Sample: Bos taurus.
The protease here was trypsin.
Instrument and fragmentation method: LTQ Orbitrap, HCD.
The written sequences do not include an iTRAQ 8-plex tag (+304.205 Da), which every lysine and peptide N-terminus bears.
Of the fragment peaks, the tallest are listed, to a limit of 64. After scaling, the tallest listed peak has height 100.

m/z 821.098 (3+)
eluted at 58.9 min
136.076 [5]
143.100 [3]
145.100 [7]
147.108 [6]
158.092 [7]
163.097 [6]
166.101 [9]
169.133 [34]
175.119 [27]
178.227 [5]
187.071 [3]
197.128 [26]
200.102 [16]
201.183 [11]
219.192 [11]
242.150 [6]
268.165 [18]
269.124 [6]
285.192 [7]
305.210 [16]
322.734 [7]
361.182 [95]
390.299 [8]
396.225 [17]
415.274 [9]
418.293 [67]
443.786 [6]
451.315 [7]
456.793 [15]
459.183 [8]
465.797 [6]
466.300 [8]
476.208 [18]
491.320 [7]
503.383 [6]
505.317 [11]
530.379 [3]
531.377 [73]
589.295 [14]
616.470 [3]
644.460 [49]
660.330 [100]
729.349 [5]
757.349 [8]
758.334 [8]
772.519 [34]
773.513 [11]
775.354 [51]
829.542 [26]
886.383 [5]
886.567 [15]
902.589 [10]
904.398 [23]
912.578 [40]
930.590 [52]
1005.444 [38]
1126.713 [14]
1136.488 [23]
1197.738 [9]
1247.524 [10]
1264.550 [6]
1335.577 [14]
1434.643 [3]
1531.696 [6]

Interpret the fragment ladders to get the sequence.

For precursor m/z 821.098 and charge 3+: neutral mass 2460.272 Da.

Reading the y ions from the C-terminus, with water plus a proton (19.018) as the start:
y1 175.119: +156.101 = R
y 361.182: +186.063 = a mass that would fit W, or A + D, or E + G
y 476.208: +115.026 = D
y 589.295: +113.087 = L/I
y 660.330: +71.035 = A
y 775.354: +115.024 = D
y 904.398: +129.044 = E
y 1005.444: +101.046 = T
y 1136.488: +131.044 = M
y 1264.550: +128.062 = Q
y 1335.577: +71.027 = A
y 1434.643: +99.066 = V
y 1531.696: +97.053 = P
From the last y ion up to MH+: 929.58 = a gap, left open

Reading from the N-terminal end, the b series starts at a proton (1.007):
b1 418.293: +417.286 = L/I with the terminal +304.21
b2 531.377: +113.084 = L/I
b3 644.460: +113.083 = L/I
b4 772.519: +128.059 = Q
b5 829.542: +57.023 = G
b6 930.590: +101.048 = T
b8 1126.713: +196.123 = a mass that would fit P + V
b9 1197.738: +71.025 = A

Together the steps give LLLQGTPVAQMTEDALD[186.063 Da]R, with each open stretch written as its mass. Any L could be I.

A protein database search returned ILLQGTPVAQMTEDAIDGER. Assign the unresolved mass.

GE accounts for the 186.063 gap (calc. 186.064).
Its calculated mass is 2460.284 Da, and the precursor gives 2460.272.

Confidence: confident, 99%
Ion assignments: 158.092 y1-NH3 | 169.133 internal PV-CO | 175.119 y1 | 187.071 internal DA | 197.128 internal PV | 200.102 internal AQ | 242.150 internal LQ | 268.165 internal PVA | 305.210 intact tag | 361.182 y3 | 390.299 a1 | 396.225 internal PVAQ | 418.293 b1 | 459.183 y4-NH3 | 476.208 y4 | 503.383 a2 | 531.377 b2 | 589.295 y5 | 616.470 a3 | 644.460 b3 | 660.330 y6 | 757.349 y7-H2O | 758.334 y7-NH3 | 772.519 b4 | 775.354 y7 | 829.542 b5 | 886.383 y8-H2O | 902.589 a6 | 904.398 y8 | 912.578 b6-H2O | 930.590 b6 | 1005.444 y9 | 1126.713 b8 | 1136.488 y10 | 1197.738 b9 | 1247.524 y11-NH3 | 1264.550 y11 | 1335.577 y12 | 1434.643 y13 | 1531.696 y14